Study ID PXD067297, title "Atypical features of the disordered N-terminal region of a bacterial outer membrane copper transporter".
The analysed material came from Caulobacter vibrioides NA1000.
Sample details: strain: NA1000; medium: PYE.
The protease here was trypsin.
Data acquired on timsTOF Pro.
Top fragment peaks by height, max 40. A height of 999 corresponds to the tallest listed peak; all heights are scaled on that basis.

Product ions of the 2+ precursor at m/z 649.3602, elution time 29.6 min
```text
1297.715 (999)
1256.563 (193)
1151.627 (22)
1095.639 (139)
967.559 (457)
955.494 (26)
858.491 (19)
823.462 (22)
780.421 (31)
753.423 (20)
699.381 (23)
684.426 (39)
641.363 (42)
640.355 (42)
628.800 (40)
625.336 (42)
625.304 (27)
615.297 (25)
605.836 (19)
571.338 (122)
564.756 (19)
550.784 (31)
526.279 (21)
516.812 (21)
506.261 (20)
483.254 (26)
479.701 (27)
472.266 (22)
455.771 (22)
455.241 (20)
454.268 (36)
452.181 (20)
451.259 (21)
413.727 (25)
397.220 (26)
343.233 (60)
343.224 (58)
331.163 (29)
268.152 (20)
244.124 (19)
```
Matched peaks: 343.233 y(3), 571.338 y(5), 684.426 y(6), 967.559 y(8), 1095.639 y(9), 605.836 y(10)++, 331.163 b(3), 413.727 b(7)++, 955.494 b(8), 1151.627 b(10), 454.268 y(4)-H2O, 640.355 precursor-H2O++, 1297.715 precursor, 397.220 internal PWI, 625.336 internal PWIVE
Proposed sequence: SDKPWIVEPVK - confident
Modifications: none
Elemental formula: C61H96N14O17
Precursor error: -1.5 ppm
Matched intensity: 72%
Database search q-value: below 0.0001
Taxon: Caulobacter vibrioides
Peptide ends: one end was not made by the enzyme
Residues the ladder does not order: P4-W5, P9-V10